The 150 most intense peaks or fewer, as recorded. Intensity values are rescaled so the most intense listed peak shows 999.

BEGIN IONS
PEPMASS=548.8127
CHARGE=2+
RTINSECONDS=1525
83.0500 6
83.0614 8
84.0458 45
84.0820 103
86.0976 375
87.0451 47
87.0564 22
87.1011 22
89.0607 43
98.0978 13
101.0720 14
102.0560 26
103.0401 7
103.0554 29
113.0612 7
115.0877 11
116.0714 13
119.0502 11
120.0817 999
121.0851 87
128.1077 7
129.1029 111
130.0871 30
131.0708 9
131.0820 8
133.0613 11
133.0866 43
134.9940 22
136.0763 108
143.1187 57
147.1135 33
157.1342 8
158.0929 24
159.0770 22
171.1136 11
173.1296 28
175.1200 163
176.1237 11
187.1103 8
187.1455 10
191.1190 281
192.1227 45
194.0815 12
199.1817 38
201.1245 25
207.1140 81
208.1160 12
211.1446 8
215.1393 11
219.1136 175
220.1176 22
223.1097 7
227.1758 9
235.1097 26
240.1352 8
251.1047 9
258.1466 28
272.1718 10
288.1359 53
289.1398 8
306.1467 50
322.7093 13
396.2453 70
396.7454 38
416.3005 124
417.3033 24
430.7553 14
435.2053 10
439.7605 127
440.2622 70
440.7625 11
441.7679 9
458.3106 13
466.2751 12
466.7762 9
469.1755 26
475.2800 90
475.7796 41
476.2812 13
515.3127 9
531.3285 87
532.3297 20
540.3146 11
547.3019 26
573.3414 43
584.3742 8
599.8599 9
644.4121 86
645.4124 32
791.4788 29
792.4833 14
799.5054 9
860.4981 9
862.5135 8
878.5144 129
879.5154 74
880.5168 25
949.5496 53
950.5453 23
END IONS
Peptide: FASFIDK[+14.0157]VR
Confidence in the match: probable, 85%
Molecular formula: C52H81N13O13
Precursor error: +2.9 ppm
Matched intensity: 76%
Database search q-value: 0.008
Observed mass: 1095.611 Da
Ion assignments:
- 86.0976: L/I immonium
- 87.1011: L/I immonium 13C
- 120.0817: F immonium
- 121.0851: F immonium 13C
- 131.0820: int. AS-CO
- 158.0929: y1-NH3
- 159.0770: int. AS
- 175.1200: y1
- 176.1237: y1 13C
- 191.1190: a2
- 192.1227: a2 13C
- 207.1140: int. SF-CO
- 208.1160: int. SF-CO 13C
- 219.1136: b2
- 220.1176: b2 13C
- 235.1097: int. SF
- 258.1466: int. DK[+14.0157]
- 288.1359: b3-H2O
- 289.1398: b3-H2O 13C
- 306.1467: b3
- 322.7093: y5++
- 396.2453: y6++
- 396.7454: y6++ 13C
- 416.3005: y3
- 417.3033: y3 13C
- 430.7553: y7-H2O++
- 435.2053: b4-H2O
- 439.7605: y7++
- 440.2622: y7++ 13C
- 440.7625: y7++ 13C2
- 466.2751: y8-H2O++
- 466.7762: y8-H2O++ 13C
- 475.2800: y8++
- 475.7796: y8++ 13C
- 476.2812: y8++ 13C2
- 531.3285: y4
- 532.3297: y4 13C
- 644.4121: y5
- 645.4124: y5 13C
- 791.4788: y6
- 792.4833: y6 13C
- 860.4981: y7-H2O
- 878.5144: y7
- 879.5154: y7 13C
- 880.5168: y7 13C2
- 949.5496: y8
- 950.5453: y8 13C

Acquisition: The sample was prepared from Homo sapiens. Sample conditions: strain: HEK293T; material: mitochondrial lysate pull-down; treatment: bait: TRAP1 wild type. Proteins were proteolysed with trypsin. The peptide ions were fragmented by HCD; the mass spectrometer was Q Exactive.